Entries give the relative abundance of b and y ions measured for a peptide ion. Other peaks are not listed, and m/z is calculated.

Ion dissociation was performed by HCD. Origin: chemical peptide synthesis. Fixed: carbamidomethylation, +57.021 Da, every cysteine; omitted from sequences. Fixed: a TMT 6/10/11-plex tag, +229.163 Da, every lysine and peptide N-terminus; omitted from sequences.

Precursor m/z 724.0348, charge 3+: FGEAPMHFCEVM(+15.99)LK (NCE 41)
376.2757	42	y1
377.2386	11	b1
434.2601	10	b2
489.3598	26	y2
500.2496	26	b7²⁺
563.3027	63	b3
573.7838	8	b8²⁺
634.3398	100	b4
636.3952	3	y3
653.7991	6	b9²⁺
718.3204	4	b10²⁺
731.3926	29	b5
735.4636	2	y4
862.4330	72	b6
999.4919	5	b7

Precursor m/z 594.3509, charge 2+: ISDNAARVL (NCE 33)
132.1019	3	y1
231.1703	15	y2
343.2543	34	b1
387.2714	4	y3
430.2863	7	b2
458.3085	4	y4
479.2694	100	b7²⁺
528.8036	29	b8²⁺
545.3132	92	b3
643.3886	92	y6
659.3562	19	b4
730.3933	22	b5
758.4155	5	y7
801.4304	14	b6
845.4476	38	y8

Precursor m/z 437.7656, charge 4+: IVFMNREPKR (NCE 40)
175.1190	100	y1
266.6920	4	y2²⁺
315.2184	50	y3²⁺
343.2543	90	b1
379.7397	6	y4²⁺
436.2466	4	y8³⁺
442.3227	88	b2
469.2694	12	y9³⁺
495.7914	15	b6²⁺
525.3145	16	b9³⁺
560.3127	8	b7²⁺
580.3320	7	y7²⁺
589.3911	44	b3
653.8662	8	y8²⁺
703.4004	15	y9²⁺
720.4316	11	b4
834.4745	4	b5

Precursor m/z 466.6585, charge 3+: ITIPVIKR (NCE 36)
175.1190	70	y1
323.2341	5	y3²⁺
343.2543	26	b1
372.7683	2	y4²⁺
421.2947	40	y5²⁺
444.3019	59	b2
477.8367	11	y6²⁺
528.3605	46	y7²⁺
532.3768	5	y2
557.3860	100	b3
612.4282	47	b7²⁺
645.4609	5	y3
654.4388	4	b4
744.5293	3	y4
753.5072	26	b5
841.5821	66	y5
866.5912	4	b6
954.6661	6	y6
1055.7139	15	y7

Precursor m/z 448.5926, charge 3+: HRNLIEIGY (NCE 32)
182.0812	27	y1
239.1026	12	y2
319.1902	3	b3²⁺
375.7322	9	b4²⁺
432.2743	15	b5²⁺
496.7956	100	b6²⁺
553.3376	12	b7²⁺
581.8483	29	b8²⁺
750.4572	2	b4
863.5413	2	b5
992.5839	11	b6

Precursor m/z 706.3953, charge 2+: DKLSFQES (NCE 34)
106.0499	6	y1
235.0925	1	y2
345.1971	43	b1
363.1510	4	y3
451.7892	59	b4²⁺
525.3234	47	b5²⁺
589.3527	100	b6²⁺
653.8740	68	b7²⁺
702.4550	5	b2
815.5391	4	b3
902.5712	6	b4
1049.6395	5	b5
1067.5934	8	y7
1177.6981	2	b6

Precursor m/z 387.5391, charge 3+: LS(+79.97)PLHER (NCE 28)
175.1190	20	y1
221.1139	64	y3²⁺
277.6559	1	y4²⁺
304.1616	33	y2
326.1823	19	y5²⁺
343.2543	6	b1
441.2205	100	y3
510.2526	10	b2
554.3045	17	y4
720.3895	6	b4

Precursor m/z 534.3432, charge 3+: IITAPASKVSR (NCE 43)
175.1190	100	y1
262.1510	9	y2
343.2543	87	b1
361.2194	8	y3
456.3383	57	b2
487.3032	43	y7²⁺
522.8218	23	y8²⁺
557.3860	48	b3
573.3456	28	y9²⁺
620.9051	14	b8²⁺
628.4232	42	b4
629.8876	44	y10²⁺
670.4393	9	b9²⁺
796.5130	7	b6
973.5992	42	y7
1044.6364	14	y8
1145.6840	21	y9
1258.7681	8	y10

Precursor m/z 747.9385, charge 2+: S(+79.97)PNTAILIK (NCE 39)
376.2757	100	y1
397.1686	56	b1
489.3598	56	y2
602.4438	58	y3
715.5280	25	y4
786.5651	17	y5
887.6127	8	y6
893.4331	5	b6
1001.6556	4	y7
1006.5172	2	b7
1098.7084	19	y8

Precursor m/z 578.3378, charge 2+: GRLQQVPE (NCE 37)
148.0604	1	y1
245.1132	100	y2
342.7213	12	b4²⁺
344.1816	3	y3
406.7506	71	b5²⁺
443.2928	3	b2
456.2849	51	b6²⁺
504.8112	8	b7²⁺
556.3768	3	b3
684.4354	4	b4
812.4940	16	b5
911.5624	16	b6

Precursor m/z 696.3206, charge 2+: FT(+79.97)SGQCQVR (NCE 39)
175.1190	100	y1
274.1874	11	y2
377.2386	46	b1
402.2459	8	y3
558.2526	6	b2
562.2766	10	y4
747.3566	18	y6
830.3647	12	b5
834.3887	89	y7

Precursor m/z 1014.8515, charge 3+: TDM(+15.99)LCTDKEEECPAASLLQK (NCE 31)
331.2179	12	b1
376.2757	53	y1
446.2448	64	b2
504.3343	40	y2
528.8344	10	y8²⁺
593.2802	5	b3
608.8497	4	y9²⁺
617.4184	33	y3
706.3643	7	b4
720.3674	11	b8²⁺
730.5024	16	y4
784.8887	19	b9²⁺
802.4136	3	y12²⁺
817.5345	36	y5
849.4100	25	b10²⁺
866.3950	3	b5
888.5716	22	y6
913.9313	36	b11²⁺
967.4426	3	b6
981.0425	100	y13²⁺
1038.5560	11	y14²⁺
1042.4730	4	b13²⁺
1056.6615	81	y8
1077.9916	14	b14²⁺
1082.4696	44	b7
1089.0798	10	y15²⁺
1113.5101	22	b15²⁺
1157.0261	12	b16²⁺
1169.0952	14	y16²⁺
1213.5681	12	b17²⁺
1216.6921	30	y9
1225.6372	10	y17²⁺
1270.1101	14	b18²⁺
1299.1549	16	y18²⁺
1334.1394	7	b19²⁺
1345.7347	15	y10
1356.6683	5	y19²⁺
1474.7773	8	y11